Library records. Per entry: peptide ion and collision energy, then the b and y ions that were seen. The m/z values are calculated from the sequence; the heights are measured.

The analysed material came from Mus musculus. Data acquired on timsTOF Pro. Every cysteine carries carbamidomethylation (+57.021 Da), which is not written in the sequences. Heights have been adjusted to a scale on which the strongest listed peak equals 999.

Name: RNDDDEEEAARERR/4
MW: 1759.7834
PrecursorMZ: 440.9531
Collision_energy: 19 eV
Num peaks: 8
386.178 329 b3
437.662 174 b7++
501.205 440 b4
508.765 540 y8++
573.286 999 y9++
616.232 540 b5
745.275 285 b6
874.317 323 b7

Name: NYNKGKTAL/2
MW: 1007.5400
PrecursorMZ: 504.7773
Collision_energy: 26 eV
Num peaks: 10
304.187 999 y3
432.282 709 y4
489.303 941 y5
577.273 883 b5
617.398 488 y6
705.368 523 b6
731.441 604 y7
806.416 534 b7
877.453 290 b8
894.504 418 y8

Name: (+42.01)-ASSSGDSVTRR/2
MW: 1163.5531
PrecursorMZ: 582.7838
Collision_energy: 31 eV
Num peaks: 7
432.268 731 y3
531.336 388 y4
618.368 641 y5
790.417 999 y7
877.449 656 y8
964.481 775 y9
990.449 731 b10

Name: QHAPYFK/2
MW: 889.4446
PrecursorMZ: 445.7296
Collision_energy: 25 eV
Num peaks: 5
457.245 146 y3
554.297 415 y4
625.334 999 y5
744.346 374 b6
762.393 140 y6

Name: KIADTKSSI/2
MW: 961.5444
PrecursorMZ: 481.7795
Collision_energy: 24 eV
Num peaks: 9
313.223 999 b3
428.250 490 b4
529.298 735 b5
535.309 382 y5
650.336 578 y6
657.393 548 b6
721.373 725 y7
744.425 705 b7
834.457 490 y8

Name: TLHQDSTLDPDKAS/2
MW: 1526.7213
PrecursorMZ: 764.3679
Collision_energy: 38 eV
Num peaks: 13
305.182 493 y3
352.198 373 b3
480.257 171 b4
517.262 999 y5
595.283 563 b5
632.289 386 y6
682.315 379 b6
783.363 538 b7
846.420 316 y8
896.447 228 b8
933.452 63 y9
1011.474 158 b9
1048.479 120 y10

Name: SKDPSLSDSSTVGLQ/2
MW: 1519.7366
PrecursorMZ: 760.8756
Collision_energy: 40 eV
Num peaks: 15
317.182 578 y3
331.161 710 b3
416.250 241 y4
515.246 819 b5
517.298 445 y5
604.330 722 y6
628.330 999 b6
691.362 445 y7
715.362 831 b7
806.389 842 y8
830.389 373 b8
893.421 229 y9
917.421 385 b9
1004.453 578 b10
1006.505 650 y10

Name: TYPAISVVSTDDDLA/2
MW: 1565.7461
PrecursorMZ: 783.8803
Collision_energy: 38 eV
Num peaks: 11
362.171 876 b3
433.208 353 b4
546.292 522 b5
633.324 476 b6
649.268 999 y6
732.393 676 b7
736.300 799 y7
831.461 384 b8
835.368 615 y8
918.493 538 b9
934.436 615 y9

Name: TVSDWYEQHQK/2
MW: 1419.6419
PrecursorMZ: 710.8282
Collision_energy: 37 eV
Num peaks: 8
403.182 999 b4
412.230 460 y3
540.289 165 y4
589.262 174 b5
669.331 573 y5
752.325 417 b6
832.395 443 y6
1018.474 513 y7

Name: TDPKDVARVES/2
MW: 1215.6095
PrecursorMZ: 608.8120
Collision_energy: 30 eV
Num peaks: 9
314.135 725 b3
490.262 470 y4
557.257 617 b5
561.299 460 y5
656.325 607 b6
660.367 646 y6
775.394 999 y7
903.489 783 y8
1000.542 578 y9

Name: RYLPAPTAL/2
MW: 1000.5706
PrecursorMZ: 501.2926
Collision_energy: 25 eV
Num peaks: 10
304.187 103 y3
401.239 248 y4
433.256 513 b3
472.277 141 y5
530.309 203 b4
569.329 150 y6
601.346 999 b5
698.398 29 b6
799.446 383 b7
870.483 203 b8

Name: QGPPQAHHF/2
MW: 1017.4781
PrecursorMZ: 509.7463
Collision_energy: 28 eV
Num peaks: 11
303.145 404 y2
380.193 400 b4
440.204 225 y3
508.251 276 b5
511.241 293 y4
579.289 306 b6
639.300 255 y5
716.347 327 b7
736.353 999 y6
833.405 357 y7
890.427 238 y8

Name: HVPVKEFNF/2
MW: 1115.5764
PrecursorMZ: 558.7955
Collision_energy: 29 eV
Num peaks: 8
433.256 816 b4
556.240 184 y4
684.335 459 y5
690.393 235 b6
783.404 530 y6
837.462 112 b7
880.456 999 y7
951.505 652 b8

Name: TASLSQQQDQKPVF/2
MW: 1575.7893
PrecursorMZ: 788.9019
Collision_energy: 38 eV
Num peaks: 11
362.207 999 y3
460.240 929 b5
490.302 127 y4
588.299 535 b6
618.361 999 y5
716.357 366 b7
733.388 844 y6
844.416 774 b8
861.446 605 y7
959.443 591 b9
989.505 591 y8